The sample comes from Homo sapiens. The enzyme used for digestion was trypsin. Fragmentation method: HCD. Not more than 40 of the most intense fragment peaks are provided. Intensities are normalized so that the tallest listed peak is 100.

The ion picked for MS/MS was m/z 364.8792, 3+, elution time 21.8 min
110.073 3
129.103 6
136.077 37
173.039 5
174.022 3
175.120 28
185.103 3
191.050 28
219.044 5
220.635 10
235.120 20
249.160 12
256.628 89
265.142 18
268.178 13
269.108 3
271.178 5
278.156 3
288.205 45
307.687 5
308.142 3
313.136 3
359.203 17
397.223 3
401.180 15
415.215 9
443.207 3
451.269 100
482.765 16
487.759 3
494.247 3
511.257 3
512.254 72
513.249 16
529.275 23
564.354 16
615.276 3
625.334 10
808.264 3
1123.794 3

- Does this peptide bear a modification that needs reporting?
  No reportable modification.

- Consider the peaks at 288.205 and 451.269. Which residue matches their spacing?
  Difference 163.064, in line with tyrosine (Y) (residue mass 163.063).

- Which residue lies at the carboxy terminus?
  R, that is, arginine.

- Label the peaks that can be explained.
  * 451.269 = y(3)
* 256.628 = b(4)-NH3++
* 512.254 = b(4)-NH3
* 288.205 = y(2)
* 136.077 = immonium Y
* 175.120 = y(1)
* 529.275 = b(4)
* 265.142 = b(4)++
* 359.203 = parent-NH3+++
* 564.354 = y(4)
* 482.765 = y(7)++
* 401.180 = internal RED
* 268.178 = b(2)-NH3
* 625.334 = b(5)-NH3
* 271.178 = y(2)-NH3
* 397.223 = b(3)-NH3

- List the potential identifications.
  KREDIYIR
Posterior probability: 99%

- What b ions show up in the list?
  b4.

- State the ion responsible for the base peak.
  m/z: 451.269 | Ion: y(3) | Description: the last 3 residues (YIR), charge 1+

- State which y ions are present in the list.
  y1, y2, y3, y4 and y7.

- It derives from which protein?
  Dedicator of cytokinesis protein 5 (DOCK5, Q9H7D0), residues 1235 to 1242.